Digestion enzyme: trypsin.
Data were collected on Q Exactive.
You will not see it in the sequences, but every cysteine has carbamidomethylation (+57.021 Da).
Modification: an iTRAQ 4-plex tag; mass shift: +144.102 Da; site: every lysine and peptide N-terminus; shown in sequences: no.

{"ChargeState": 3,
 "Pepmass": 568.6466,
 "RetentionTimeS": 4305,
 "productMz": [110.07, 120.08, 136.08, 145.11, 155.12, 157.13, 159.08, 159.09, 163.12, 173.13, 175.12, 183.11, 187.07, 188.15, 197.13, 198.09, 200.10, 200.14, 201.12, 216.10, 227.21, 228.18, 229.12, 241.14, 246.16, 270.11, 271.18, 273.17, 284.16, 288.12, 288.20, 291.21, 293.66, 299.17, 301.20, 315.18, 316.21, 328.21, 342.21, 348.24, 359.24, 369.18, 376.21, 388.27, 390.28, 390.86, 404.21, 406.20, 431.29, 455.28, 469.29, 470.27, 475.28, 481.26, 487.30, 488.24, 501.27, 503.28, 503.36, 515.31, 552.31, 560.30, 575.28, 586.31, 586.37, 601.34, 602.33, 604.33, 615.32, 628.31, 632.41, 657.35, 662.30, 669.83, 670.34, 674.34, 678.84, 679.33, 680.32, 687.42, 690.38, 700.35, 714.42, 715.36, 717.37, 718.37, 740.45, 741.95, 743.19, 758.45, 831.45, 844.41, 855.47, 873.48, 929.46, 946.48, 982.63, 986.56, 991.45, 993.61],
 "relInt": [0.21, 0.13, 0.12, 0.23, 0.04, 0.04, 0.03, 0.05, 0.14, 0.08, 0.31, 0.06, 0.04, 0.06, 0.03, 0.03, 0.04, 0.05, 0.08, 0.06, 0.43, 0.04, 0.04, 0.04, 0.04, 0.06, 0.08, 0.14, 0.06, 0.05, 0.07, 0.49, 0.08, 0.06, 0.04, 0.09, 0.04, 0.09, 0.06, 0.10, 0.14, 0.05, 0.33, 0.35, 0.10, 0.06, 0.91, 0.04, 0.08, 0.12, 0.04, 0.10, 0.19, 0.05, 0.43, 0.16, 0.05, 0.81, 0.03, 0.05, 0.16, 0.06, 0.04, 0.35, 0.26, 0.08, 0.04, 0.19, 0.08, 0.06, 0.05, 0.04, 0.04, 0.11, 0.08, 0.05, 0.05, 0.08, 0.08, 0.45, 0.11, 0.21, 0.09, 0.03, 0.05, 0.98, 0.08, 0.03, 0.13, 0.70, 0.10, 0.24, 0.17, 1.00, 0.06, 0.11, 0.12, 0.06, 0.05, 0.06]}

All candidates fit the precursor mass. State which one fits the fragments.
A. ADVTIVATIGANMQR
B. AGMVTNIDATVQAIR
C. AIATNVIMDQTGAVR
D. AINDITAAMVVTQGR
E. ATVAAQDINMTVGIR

B. How many b and y ions match? 1 for A, 17 for B, 2 for C, 1 for D and 3 for E.

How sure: confident
Ion assignments:
873.48	y8
718.37	b6
404.21	b3
503.28	b4
758.45	y7
687.42	y6
487.30	y4
586.31	b5-H2O
376.21	a3
175.12	y1
586.37	y5
145.11	intact tag
700.35	b6-H2O
475.28	a4
604.33	b5
855.47	y8-H2O
359.24	y3
273.17	b2
946.48	b8
470.27	y4-NH3
831.45	b7
173.13	internal VT-CO
740.45	y7-H2O
601.34	y11(2+)
201.12	internal VT
271.18	y2-NH3
288.20	y2
183.11	internal VT-H2O
986.56	y9
270.11	internal DAT-H2O
216.10	internal TN
929.46	b8-NH3
299.17	internal VQA
342.21	y3-NH3
188.15	a1
288.12	internal DAT
469.29	y4-H2O
229.12	internal ID
200.10	internal QA
187.07	internal DA
159.08	internal DA-CO
198.09	internal TN-H2O